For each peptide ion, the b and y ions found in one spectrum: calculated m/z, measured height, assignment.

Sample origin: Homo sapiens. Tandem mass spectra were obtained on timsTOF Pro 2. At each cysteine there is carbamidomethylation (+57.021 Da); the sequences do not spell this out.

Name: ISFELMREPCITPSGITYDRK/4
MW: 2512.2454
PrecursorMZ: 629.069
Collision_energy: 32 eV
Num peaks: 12
518.775 58 y9^2+
569.299 63 y10^2+
581.304 53 y4
632.297 48 b10^2+
682.352 100 y5
739.363 55 b12^2+
754.382 52 y13^2+
787.889 47 b13^2+
795.436 36 y6
852.457 41 y7
939.489 46 y8
1036.542 22 y9

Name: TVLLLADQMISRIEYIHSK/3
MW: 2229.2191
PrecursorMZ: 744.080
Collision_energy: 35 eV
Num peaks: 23
242.648 5 y4^2+
314.207 45 b3
427.292 68 b4
540.376 27 b5
566.809 73 y9^2+
611.413 40 b6
688.871 49 y11^2+
726.440 62 b7
752.901 60 y12^2+
776.394 35 y6
810.414 42 y13^2+
845.933 100 y14^2+
854.498 10 b8
902.475 84 y15^2+
959.017 97 y16^2+
985.539 27 b9
999.048 47 b17^2+
1015.559 96 y17^2+
1042.564 33 b18^2+
1065.093 48 y18^2+
1245.695 5 y10
1376.735 5 y11
1690.858 12 y14

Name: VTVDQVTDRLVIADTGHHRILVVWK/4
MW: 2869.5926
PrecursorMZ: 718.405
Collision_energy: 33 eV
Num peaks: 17
201.123 59 b2
333.192 59 y2
415.219 33 b4
507.764 71 b9^2+
543.277 38 b5
613.841 100 b11^2+
670.383 73 b12^2+
673.396 72 y11^2+
730.910 84 y12^2+
757.497 69 y6
763.415 34 b14^2+
766.428 78 y13^2+
822.970 84 y14^2+
1014.521 53 b9
1127.605 42 b10
1226.674 25 b11
1345.785 7 y11

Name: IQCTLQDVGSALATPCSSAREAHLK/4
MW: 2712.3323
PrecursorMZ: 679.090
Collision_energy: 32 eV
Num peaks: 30
260.197 11 y2
299.171 7 y5^2+
397.256 10 y3
402.181 24 b3
468.293 21 y4
499.773 11 y9^2+
503.228 21 b4
579.788 14 y10^2+
616.312 30 b5
628.314 53 y11^2+
678.838 32 y12^2+
714.357 100 y13^2+
744.371 16 b6
753.437 10 y6
770.899 34 y14^2+
806.417 18 y15^2+
849.933 21 y16^2+
859.398 22 b7
878.444 70 y17^2+
958.466 9 b8
985.492 10 y19^2+
998.538 7 y9
1015.488 7 b9
1049.521 12 y20^2+
1102.520 10 b10
1156.587 7 y22^2+
1158.568 5 y10
1173.557 6 b11
1255.621 6 y11
1356.669 8 y12

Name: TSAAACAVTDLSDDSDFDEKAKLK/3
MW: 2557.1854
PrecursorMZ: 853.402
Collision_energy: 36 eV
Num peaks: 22
260.124 38 b3
331.161 55 b4
388.292 37 y3
402.198 91 b5
562.229 73 b6
587.424 23 y5
716.466 100 y6
732.334 23 b8
805.899 73 y14^2+
831.493 45 y7
833.382 84 b9
863.413 51 y15^2+
913.936 55 y16^2+
963.471 65 y17^2+
998.989 73 y18^2+
1079.004 47 y19^2+
1093.589 37 y9
1114.523 70 y20^2+
1150.005 65 b22^2+
1150.042 67 y21^2+
1185.560 46 y22^2+
1229.076 30 y23^2+